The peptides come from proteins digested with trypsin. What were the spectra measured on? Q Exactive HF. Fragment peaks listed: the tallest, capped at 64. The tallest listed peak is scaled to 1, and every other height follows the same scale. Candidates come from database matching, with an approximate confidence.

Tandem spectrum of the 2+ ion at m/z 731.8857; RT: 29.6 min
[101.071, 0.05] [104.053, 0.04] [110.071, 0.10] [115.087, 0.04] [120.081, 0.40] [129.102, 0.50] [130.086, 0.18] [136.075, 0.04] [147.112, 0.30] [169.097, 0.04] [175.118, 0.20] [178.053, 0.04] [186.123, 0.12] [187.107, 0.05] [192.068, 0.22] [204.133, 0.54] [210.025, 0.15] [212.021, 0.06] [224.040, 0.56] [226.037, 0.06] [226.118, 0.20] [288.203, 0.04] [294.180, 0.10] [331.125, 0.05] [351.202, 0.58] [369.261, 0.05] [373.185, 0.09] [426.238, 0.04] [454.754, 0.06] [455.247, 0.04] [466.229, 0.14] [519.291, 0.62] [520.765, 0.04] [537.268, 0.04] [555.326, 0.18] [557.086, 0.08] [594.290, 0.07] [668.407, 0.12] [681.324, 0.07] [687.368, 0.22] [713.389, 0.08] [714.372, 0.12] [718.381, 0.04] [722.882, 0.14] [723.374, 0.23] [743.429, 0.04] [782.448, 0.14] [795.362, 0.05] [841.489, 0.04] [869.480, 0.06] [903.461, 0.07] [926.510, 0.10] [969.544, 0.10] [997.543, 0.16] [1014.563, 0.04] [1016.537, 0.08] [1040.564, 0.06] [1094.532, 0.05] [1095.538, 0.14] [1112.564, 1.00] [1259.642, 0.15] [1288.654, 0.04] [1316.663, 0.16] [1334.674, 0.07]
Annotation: 147.11 = y1+ +K, 204.13 = y2+ +G, 351.20 = y3+ +F, 466.23 = y4+ +D, 537.27 = y5+ +A, 594.29 = y6+ +G, 681.32 = y7+ +S, 795.36 = y8+ +N, 1094.53 = y11+ +GEI, 369.26 = b3+ +RLV, 555.33 = b5+ +GE, 668.41 = b6+ +I, 782.45 = b7+ +N, 869.48 = b8+ +S, 926.51 = b9+ +G, 997.54 = b10+ +A, 1112.56 = b11+ +D, 1259.64 = b12+ +F, 1316.66 = b13+ +G, 129.10 = y1-H2O+, 130.09 = y1-NH3+, 186.12 = y2-H2O+, 187.11 = y2-NH3+, 1288.65 = y13-H2O+, 426.24 = b8-H2O++, 454.75 = b9-H2O++, 455.25 = b9-NH3++, 1095.54 = b11-NH3+, 841.49 = a8+, 969.54 = a10+, 722.88 = p-H2O++, 723.37 = p-NH3++, 331.13 = internal SGAD, 120.08 = imm(F)
Top hit: RLVGEINSGADFGK
Confidence: 0.99
PTMs: none | Chemical formula: C63H103N19O21 | Precursor mass error: -0.5 ppm | Bond coverage: 10 of 13 | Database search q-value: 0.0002 | Precursor neutral mass: 1461.757 Da | Stretches of unproven order: R1-V3, G4-E5